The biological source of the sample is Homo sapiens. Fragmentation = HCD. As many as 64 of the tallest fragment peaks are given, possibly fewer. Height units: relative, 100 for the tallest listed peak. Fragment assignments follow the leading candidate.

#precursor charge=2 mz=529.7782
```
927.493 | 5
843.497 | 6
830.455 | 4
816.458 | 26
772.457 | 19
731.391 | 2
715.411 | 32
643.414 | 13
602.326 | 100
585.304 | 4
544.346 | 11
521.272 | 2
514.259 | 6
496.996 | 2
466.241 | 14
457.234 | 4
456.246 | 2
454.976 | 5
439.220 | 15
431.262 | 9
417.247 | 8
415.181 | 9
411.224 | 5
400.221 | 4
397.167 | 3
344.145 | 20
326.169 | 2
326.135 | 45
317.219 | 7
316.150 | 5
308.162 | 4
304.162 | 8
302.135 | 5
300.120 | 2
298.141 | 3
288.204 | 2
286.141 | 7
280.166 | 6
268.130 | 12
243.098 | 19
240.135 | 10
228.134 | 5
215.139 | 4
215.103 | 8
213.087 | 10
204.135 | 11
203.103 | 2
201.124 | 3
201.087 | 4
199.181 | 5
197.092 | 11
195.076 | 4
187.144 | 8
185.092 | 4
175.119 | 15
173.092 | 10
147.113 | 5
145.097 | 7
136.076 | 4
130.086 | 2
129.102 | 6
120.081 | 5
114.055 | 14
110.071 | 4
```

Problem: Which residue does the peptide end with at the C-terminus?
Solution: Residue: arginine (R).

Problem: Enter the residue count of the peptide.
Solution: 9 residues in total.

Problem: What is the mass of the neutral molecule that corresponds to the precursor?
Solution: Evaluating 2 × (m/z − 1.00728) gives 1057.542 Da.

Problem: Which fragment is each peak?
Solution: y1 = 175.119; y2 = 304.162; y3 = 417.247; y5 = 602.326; y6 = 715.411; y7 = 816.458; b1 = 114.055; b2 = 243.098; b3 = 344.145; b4 = 457.234; y3-17 = 400.221; y4-17 = 514.259; y5-17 = 585.304; y8-18 = 927.493; b3-18 = 326.135; b4-18 = 439.220; a2 = 215.103; a3 = 316.150; int. TL-28 = 187.144; int. TL = 215.139; int. NL = 228.134

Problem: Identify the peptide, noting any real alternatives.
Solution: [+42.0106]-AETLANLER (high, 99%)

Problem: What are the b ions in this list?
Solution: b1, b2, b3 and b4.